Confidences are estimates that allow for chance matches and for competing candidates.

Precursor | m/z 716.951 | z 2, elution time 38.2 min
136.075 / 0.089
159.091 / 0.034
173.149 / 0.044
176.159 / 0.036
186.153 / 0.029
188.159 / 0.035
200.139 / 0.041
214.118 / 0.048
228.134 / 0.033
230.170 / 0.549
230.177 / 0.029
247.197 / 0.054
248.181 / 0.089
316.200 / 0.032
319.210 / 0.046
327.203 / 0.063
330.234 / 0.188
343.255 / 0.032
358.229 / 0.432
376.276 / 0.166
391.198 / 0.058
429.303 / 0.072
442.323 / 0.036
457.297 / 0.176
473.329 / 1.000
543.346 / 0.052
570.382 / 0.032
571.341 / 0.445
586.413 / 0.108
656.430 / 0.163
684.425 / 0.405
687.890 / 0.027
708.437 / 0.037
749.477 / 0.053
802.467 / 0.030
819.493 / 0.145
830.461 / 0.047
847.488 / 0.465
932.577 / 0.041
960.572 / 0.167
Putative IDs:
  (tmt)-QVNLYIPK(tmt), 99%
Modified residues: a TMT 6/10/11-plex tag on the N-terminus and a TMT 6/10/11-plex tag on K8; Share of listed intensity explained: 90%; Backbone bonds with an ion: 7 of 7; From protein: Corticosteroid-binding globulin (Serpina6, P31211); Organism: Rattus norvegicus
Matched peaks:
136.075 imm Y
200.139 int. NL-CO
214.118 int. VN
228.134 int. NL
230.170 tag ion
327.203 int. VNL
330.234 a1
358.229 b1
376.276 y1
391.198 int. NLY
429.303 a2
457.297 b2
473.329 y2
543.346 a3
571.341 b3
586.413 y3
656.430 a4
684.425 b4
708.437 precursor-NH3^2
749.477 y4
819.493 a5
830.461 b5-NH3
847.488 b5
932.577 a6
960.572 b6

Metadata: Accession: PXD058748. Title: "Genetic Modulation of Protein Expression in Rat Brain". The origin of the sample is Rattus norvegicus. The sample: material: whole brain. Enzymatic digestion was performed using trypsin. Spectra from Orbitrap Fusion, fragmentation method HCD.